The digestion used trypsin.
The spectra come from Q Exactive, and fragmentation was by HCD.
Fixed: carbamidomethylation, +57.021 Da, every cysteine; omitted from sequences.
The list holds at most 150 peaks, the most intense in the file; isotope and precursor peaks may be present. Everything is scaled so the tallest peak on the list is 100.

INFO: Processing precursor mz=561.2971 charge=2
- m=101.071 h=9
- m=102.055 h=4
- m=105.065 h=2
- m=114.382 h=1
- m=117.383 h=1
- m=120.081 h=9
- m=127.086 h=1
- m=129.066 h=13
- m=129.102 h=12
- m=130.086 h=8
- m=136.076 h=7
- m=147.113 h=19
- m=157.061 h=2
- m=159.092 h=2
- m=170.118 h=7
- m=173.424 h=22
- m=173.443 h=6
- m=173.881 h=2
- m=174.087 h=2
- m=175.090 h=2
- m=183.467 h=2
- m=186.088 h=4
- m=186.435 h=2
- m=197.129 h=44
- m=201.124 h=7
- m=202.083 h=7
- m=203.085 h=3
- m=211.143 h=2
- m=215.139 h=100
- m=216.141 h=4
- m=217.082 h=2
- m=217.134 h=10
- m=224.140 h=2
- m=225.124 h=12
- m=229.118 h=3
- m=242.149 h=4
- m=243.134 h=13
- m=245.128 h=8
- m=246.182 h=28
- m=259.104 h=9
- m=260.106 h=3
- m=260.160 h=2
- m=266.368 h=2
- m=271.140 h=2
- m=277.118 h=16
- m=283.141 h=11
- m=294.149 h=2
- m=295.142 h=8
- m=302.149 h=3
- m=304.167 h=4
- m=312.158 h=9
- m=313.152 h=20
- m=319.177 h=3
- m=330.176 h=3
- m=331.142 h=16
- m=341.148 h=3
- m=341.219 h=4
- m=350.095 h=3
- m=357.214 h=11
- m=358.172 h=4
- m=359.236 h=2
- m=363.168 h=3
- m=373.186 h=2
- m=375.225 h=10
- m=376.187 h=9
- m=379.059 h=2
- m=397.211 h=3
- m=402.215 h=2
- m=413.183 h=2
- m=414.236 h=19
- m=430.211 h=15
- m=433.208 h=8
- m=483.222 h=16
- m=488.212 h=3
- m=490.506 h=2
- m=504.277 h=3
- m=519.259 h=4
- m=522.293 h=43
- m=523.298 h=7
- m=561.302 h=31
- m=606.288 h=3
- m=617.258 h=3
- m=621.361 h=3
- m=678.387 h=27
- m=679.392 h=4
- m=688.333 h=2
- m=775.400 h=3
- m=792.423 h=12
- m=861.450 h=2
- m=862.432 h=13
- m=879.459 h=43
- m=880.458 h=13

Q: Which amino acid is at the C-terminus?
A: Lysine (K).

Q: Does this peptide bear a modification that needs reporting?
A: No, there is none to report.

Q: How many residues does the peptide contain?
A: 10 residues long.

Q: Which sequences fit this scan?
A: EISNGVFEVK
Estimated confidence: very high, 99%
Could also be: none

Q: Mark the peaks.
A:
147.113 y1
246.182 y2
375.225 y3
522.293 y4
621.361 y5
678.387 y6
792.423 y7
879.459 y8
243.134 b2
129.102 y1-H2O
130.086 y1-NH3
357.214 y3-H2O
504.277 y4-H2O
775.400 y7-NH3
861.450 y8-H2O
862.432 y8-NH3
225.124 b2-H2O
312.158 b3-H2O
483.222 b5-H2O
102.055 a1
215.139 a2
174.087 int SN-CO
201.124 int IS
202.083 int SN
229.118 int EV
259.104 int SNG
271.140 int NGV
277.118 int FE
304.167 int GVF
358.172 int SNGV
376.187 int VFE
433.208 int GVFE
120.081 immonium F
216.141 a2 iso1
260.106 int SNG iso1
523.298 y4 iso1
679.392 y6 iso1
880.458 y8 iso1

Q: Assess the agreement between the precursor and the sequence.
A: The m/z calculates to 561.2955, so the error is +2.9 ppm.

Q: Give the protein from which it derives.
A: Heat shock 70 kDa protein 10, mitochondrial (HSP70-10, Q9LDZ0), residues 259 to 268; the same sequence is also encoded elsewhere (other genes: 3).